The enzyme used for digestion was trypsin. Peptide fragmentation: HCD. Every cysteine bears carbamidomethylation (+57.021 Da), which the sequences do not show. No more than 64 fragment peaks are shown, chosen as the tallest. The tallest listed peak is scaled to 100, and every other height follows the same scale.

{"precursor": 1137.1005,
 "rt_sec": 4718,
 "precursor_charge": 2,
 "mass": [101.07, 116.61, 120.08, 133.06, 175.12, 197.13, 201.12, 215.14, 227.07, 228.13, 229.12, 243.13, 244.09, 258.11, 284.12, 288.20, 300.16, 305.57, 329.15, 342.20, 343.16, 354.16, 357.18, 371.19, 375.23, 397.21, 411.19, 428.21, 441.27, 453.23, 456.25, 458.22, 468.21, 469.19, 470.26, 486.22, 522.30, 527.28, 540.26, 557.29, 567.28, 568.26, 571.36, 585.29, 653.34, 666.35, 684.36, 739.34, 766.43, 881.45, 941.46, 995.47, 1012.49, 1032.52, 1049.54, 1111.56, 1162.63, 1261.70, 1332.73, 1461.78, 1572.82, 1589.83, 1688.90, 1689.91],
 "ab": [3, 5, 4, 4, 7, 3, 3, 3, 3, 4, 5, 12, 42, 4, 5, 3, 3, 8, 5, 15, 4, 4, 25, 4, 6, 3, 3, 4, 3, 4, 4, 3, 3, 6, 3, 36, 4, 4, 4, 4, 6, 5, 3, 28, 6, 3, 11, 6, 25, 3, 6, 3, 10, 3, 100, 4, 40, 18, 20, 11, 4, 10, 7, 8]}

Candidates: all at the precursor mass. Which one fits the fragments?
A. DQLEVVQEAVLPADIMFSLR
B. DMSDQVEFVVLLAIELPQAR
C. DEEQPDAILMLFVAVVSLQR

It's A: DQLEVVQEAVLPADIMFSLR. Matched b and y ions: 22 for A, 1 for B and 1 for C.

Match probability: 99%
Peaks accounted for: y1 = 175.12, y2 = 288.20, y3 = 375.23, y4 = 522.30, y5 = 653.34, y6 = 766.43, y7 = 881.45, y9 = 1049.54, y10 = 1162.63, y11 = 1261.70, y12 = 1332.73, y13 = 1461.78, y14 = 1589.83, y15 = 1688.90, b2 = 244.09, b3 = 357.18, b4 = 486.22, b5 = 585.29, b6 = 684.36, b8 = 941.46, b9 = 1012.49, b10 = 1111.56, y9-NH3 = 1032.52, y14-NH3 = 1572.82, b2-NH3 = 227.07, b4-H2O = 468.21, b4-NH3 = 469.19, b5-H2O = 567.28, b5-NH3 = 568.26, b6-H2O = 666.35, b9-NH3 = 995.47, a4 = 458.22, a5 = 557.29, internal SL = 201.12, internal LE-CO = 215.14, internal VQ = 228.13, internal EV = 229.12, internal LE = 243.13, internal QE = 258.11, internal PAD = 284.12, internal EAV = 300.16, internal QEA = 329.15, internal LEV = 342.20, internal QLE = 371.19, internal LPAD = 397.21, internal VQEA = 428.21, internal LEVV = 441.27, internal EVVQ = 456.25, internal QLEV = 470.26, imm Q = 101.07, imm F = 120.08, y15 isotope = 1689.91